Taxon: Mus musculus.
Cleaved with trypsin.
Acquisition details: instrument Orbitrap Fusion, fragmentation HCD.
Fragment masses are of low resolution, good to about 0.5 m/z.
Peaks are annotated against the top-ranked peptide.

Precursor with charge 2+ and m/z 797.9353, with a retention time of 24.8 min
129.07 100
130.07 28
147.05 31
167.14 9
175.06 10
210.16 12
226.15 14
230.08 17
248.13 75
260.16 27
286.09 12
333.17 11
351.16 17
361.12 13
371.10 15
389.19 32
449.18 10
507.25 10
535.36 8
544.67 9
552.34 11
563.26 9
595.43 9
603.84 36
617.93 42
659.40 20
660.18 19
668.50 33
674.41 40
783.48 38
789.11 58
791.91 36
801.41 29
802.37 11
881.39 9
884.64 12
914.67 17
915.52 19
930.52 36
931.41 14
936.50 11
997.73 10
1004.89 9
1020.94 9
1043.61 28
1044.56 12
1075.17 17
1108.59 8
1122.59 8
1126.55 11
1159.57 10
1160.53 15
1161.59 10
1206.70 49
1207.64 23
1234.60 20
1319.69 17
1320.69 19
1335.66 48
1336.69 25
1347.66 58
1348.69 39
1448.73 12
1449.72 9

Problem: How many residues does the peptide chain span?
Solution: The peptide is 13 residues long.

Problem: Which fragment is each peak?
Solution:
* 129.07 = y1-18
* 147.05 = y1
* 230.08 = y2-18
* 248.13 = y2
* 260.16 = b2
* 361.12 = a3 or y3
* 371.10 = b3-18
* 389.19 = b3
* 552.34 = b4
* 603.84 = y10^2
* 617.93 = b10^2
* 668.50 = y11^2
* 674.41 = b11^2
* 789.11 = p-18^2
* 801.41 = y7
* 802.37 = y7 13C
* 930.52 = y8
* 931.41 = y8 13C
* 1043.61 = y9
* 1044.56 = y9 13C
* 1206.70 = y10
* 1207.64 = y10 13C
* 1234.60 = b10
* 1319.69 = a11
* 1335.66 = y11
* 1336.69 = y11 13C
* 1347.66 = b11
* 1348.69 = b11 13C
* 1448.73 = b12
* 1449.72 = b12 13C

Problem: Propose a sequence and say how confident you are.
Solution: MKEYLEGRNLITK (confidence 99%)

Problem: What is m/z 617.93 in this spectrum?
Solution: Ion: b10^2. m/z: 617.93. Corresponds to the first 10 residues (MKEYLEGRNL), charge 2+.

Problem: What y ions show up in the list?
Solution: y1, y2, y7, y8, y9, y10 and y11.